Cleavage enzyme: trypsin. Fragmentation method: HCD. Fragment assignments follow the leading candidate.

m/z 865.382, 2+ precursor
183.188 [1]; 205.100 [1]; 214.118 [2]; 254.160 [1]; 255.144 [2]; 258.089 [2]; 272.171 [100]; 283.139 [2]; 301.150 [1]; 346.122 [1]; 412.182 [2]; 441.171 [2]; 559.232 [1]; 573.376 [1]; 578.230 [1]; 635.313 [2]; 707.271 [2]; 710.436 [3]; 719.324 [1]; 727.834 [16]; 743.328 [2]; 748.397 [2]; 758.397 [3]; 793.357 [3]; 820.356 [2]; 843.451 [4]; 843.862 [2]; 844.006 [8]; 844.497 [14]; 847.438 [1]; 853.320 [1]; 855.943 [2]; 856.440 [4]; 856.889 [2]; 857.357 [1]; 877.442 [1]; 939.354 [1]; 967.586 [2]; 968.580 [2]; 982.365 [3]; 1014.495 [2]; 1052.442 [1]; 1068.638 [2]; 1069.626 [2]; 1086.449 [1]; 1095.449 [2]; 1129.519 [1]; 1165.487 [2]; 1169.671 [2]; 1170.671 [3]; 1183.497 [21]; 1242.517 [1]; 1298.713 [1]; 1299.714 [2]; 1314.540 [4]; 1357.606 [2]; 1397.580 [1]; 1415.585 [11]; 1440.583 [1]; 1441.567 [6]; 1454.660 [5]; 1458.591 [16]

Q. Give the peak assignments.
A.
- y2 +PR, 272.171
- y5 +FTD, 635.313
- y6 +I, 748.397
- y7 +E, 877.442
- y8 +H, 1014.495
- y9 +D, 1129.519
- y12 +GGN, 1357.606
- y13 +P, 1454.660
- y13++, 727.834
- y14++ +M, 793.357
- b8, 853.320
- b9 +E, 982.365
- b10 +I, 1095.449
- b11 +F, 1242.517
- b13 +TD, 1458.591
- y2-H2O, 254.160
- y2-NH3, 255.144
- y13-NH3++, 719.324
- b2-H2O, 258.089
- b13-H2O, 1440.583
- b13-NH3, 1441.567
- int PGGND, 441.171
- int PGGNDH, 578.230

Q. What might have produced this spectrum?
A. [Carbamyl]-TMPGGNDHEIFTDPR (99%)

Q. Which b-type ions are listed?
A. b8, b9, b10, b11 and b13.

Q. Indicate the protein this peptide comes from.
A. Phosphomannomutase 2 (PMM2, O15305), residues 211 to 225.

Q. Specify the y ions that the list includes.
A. y2, y5, y6, y7, y8, y9, y12, y13 and y14.

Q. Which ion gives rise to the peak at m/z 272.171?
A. The peak at m/z 272.171 is y2: the last 2 residues (PR), charge 1+.